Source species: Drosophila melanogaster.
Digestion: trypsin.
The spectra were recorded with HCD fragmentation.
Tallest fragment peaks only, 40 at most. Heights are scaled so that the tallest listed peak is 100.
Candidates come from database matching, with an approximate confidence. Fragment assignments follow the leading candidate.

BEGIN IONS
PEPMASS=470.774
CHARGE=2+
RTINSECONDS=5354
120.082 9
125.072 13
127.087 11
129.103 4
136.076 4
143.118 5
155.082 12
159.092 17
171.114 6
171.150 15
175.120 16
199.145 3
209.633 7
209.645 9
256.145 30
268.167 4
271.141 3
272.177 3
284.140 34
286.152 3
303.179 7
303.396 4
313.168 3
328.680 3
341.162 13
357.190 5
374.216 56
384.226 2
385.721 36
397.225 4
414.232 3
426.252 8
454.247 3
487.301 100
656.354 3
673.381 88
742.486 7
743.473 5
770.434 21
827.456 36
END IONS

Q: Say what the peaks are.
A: GP-CO internal = 127.087, a2 = 143.118, GP internal = 155.082, Imm-W = 159.092, b2 = 171.114, y1 = 175.120, PW-CO internal = 256.145, b3 = 268.167, PW internal = 284.140, y2-NH3 = 286.152, y2 = 303.179, y5-NH3 2+ = 328.680, GPW internal = 341.162, y3-NH3 = 357.190, y3 = 374.216, y6 2+ = 385.721, PWI internal = 397.225, y7 2+ = 414.232, a4 = 426.252, b4 = 454.247, y4 = 487.301, y5-NH3 = 656.354, y5 = 673.381, y6 = 770.434, y7 = 827.456

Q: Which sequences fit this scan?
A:
* LGPWIAQR (0.99)

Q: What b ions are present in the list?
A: b2, b3 and b4.